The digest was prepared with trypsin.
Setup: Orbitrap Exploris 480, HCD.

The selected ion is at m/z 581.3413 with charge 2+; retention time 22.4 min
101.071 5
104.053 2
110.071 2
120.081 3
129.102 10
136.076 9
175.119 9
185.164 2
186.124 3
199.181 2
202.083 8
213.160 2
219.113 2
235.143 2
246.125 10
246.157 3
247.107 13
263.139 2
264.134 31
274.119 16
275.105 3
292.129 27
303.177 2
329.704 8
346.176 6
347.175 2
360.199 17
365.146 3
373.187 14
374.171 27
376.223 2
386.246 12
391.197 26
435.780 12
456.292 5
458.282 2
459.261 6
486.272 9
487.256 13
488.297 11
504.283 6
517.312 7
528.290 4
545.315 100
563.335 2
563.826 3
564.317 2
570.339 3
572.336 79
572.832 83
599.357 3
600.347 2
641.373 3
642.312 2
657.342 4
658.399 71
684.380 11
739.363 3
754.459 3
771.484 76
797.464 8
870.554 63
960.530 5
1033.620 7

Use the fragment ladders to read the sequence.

The precursor has m/z 581.3413 and charge 2+, which gives a neutral mass of 1160.668 Da.

The y series goes from the C-terminus, and its starting value is water plus a proton (19.018):
y1 175.119: +156.101 = R
y2 246.157: +71.038 = A
y3 303.177: +57.020 = G
y4 360.199: +57.022 = G
y5 488.297: +128.098 = K
y6 545.315: +57.018 = G
y7 658.399: +113.084 = L/I
y8 771.484: +113.085 = L/I
y9 870.554: +99.070 = V
y10 1033.620: +163.066 = Y
Gap from the last y ion to MH+: 128.06 = Q

b series (read from the N-terminus; start 1.007, a proton):
b2 292.129: +291.122 = a gap that fits Q + Y (order open)
b3 391.197: +99.068 = V
b4 504.283: +113.086 = L/I

The peptide comes out as QYVLLGKGGAR, calculated mass 1160.667 Da. The masses do not tell L from I, so that choice is not read from the ladders.

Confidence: 99%
Annotated peaks: 101.071 a1+, 136.076 imm(Y), 175.119 y1+, 185.164 int(VL-CO), 186.124 int(GK), 213.160 int(VL), 235.143 int(YV-CO), 246.157 y2+, 263.139 int(YV), 264.134 a2+, 274.119 b2-H2O+, 275.105 b2-NH3+, 292.129 b2+, 303.177 y3+, 329.704 y7++, 360.199 y4+, 373.187 b3-H2O+, 374.171 b3-NH3+, 376.223 int(YVL), 386.246 y8++, 391.197 b3+, 435.780 y9++, 486.272 b4-H2O+, 487.256 b4-NH3+, 488.297 y5+, 504.283 b4+, 517.312 y10++, 528.290 y6-NH3+, 545.315 y6+, 572.336 precursor-H2O++, 572.832 precursor-NH3++, 599.357 b5-H2O+, 641.373 y7-NH3+, 658.399 y7+, 754.459 y8-NH3+, 771.484 y8+, 870.554 y9+, 1033.620 y10+